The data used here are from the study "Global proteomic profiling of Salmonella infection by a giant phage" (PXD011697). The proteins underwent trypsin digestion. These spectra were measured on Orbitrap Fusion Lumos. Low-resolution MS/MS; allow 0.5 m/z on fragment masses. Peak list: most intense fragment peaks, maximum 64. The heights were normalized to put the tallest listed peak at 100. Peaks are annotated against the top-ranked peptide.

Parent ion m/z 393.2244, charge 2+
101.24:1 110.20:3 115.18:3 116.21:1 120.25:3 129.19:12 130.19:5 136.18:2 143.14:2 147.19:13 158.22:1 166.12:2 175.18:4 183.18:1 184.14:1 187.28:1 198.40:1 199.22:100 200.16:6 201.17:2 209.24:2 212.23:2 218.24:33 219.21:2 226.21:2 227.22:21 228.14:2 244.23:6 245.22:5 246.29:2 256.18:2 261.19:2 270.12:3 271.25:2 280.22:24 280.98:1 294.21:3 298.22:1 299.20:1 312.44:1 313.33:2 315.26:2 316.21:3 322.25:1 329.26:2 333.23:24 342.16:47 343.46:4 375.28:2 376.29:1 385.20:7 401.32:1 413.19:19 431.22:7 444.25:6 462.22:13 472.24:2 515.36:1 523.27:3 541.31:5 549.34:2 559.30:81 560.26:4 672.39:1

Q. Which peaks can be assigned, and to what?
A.
147.19 y1
218.24 y2
333.23 y3
462.22 y4
559.30 y5
280.22 y5++
227.22 b2
129.19 y1-H2O
316.21 y3-NH3
444.25 y4-H2O
541.31 y5-H2O
199.22 a2
560.26 y5 isotope

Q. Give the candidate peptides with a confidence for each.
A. LIPEDAK
Reliability: 0.99